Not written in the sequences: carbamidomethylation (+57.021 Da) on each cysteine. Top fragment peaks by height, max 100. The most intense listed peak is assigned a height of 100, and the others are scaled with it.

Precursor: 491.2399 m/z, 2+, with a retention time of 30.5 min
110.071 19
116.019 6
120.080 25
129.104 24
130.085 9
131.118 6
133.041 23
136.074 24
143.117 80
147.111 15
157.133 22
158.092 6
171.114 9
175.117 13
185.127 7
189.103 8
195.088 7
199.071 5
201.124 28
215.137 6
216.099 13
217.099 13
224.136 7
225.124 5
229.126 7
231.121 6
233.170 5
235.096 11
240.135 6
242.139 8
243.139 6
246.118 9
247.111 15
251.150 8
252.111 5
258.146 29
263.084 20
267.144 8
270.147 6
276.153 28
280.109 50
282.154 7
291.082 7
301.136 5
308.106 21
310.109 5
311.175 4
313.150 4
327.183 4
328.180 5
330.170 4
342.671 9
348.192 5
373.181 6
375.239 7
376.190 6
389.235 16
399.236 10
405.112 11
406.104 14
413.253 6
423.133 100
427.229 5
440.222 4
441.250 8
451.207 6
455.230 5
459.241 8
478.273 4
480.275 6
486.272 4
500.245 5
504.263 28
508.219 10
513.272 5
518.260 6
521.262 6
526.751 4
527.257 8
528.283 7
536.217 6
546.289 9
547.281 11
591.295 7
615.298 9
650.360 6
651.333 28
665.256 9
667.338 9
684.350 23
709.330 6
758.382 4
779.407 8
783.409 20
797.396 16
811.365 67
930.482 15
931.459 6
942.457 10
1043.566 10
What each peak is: 147.111 (y1 +K), 276.153 (y2 +E), 389.235 (y3 +I), 504.263 (y4 +D), 651.333 (y5 +F), 811.365 (y6 +C), 171.114 (b2 +GI), 130.085 (y1-NH3), 258.146 (y2-H2O), 143.117 (a2), 423.133 (int. CFD), 536.217 (int. ICFD), 120.080 (Imm-F), 133.041 (Imm-C(cam))
Top hit: GICFDIEK (prob. 0.99)
Calculated mass: 980.4637 Da | Mass error: +1.6 ppm | Backbone bonds with an ion: 6 of 7 | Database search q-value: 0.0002 | From protein: Hyaluronidase (SPAM1, G1T1B3) | Protein's organism: Oryctolagus cuniculus | Measured neutral mass: 980.465 Da | Stretches of unproven order: G1-I2

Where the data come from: The specimen is from Oryctolagus cuniculus cuniculus. Sample details: strain: paternal line R; material: spermatozoa. Protease for the digest: trypsin. Spectrometer: TripleTOF 5600.